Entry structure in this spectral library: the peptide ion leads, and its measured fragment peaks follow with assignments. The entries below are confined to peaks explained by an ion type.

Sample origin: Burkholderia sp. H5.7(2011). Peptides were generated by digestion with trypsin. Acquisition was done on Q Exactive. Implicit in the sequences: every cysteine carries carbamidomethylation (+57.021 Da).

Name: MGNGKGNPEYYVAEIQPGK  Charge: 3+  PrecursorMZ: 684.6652
147.112 ... 0.21 = y(1),
186.123 ... 0.11 = y(2)-H2O,
204.134 ... 0.08 = y(2),
242.150 ... 0.09 = int. IQ,
301.186 ... 1.00 = y(3),
412.218 ... 0.21 = y(4)-NH3,
443.196 ... 0.19 = b(9)^2,
542.326 ... 0.10 = y(5),
659.287 ... 0.17 = b(7),
671.369 ... 0.09 = y(6),
742.405 ... 0.64 = y(7),
841.479 ... 0.31 = y(8),
885.382 ... 0.36 = b(9),
1004.546 ... 0.17 = y(9),
1048.444 ... 0.23 = b(10)
Confidence: firm

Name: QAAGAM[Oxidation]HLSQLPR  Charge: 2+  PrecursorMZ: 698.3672
110.072 ... 0.10 = imm(H),
172.108 ... 0.12 = a(2),
175.119 ... 0.09 = y(1),
182.093 ... 0.07 = b(2)-H2O,
200.103 ... 0.09 = b(2),
216.098 ... 0.06 = int. SQ,
255.145 ... 0.10 = y(2)-NH3,
272.172 ... 0.21 = y(2),
385.259 ... 0.09 = y(3),
425.750 ... 0.13 = y(7)^2,
598.817 ... 0.19 = y(11)^2,
600.348 ... 0.39 = y(5),
634.336 ... 0.09 = y(12)^2,
666.261 ... 0.12 = b(7)-NH3,
689.357 ... 0.66 = parent-H2O^2,
689.852 ... 1.00 = parent-NH3^2,
713.432 ... 0.38 = y(6),
779.348 ... 0.05 = b(8)-NH3,
850.491 ... 0.42 = y(7),
1107.518 ... 0.06 = b(11)-NH3,
1196.615 ... 0.22 = y(11)
Confidence: firm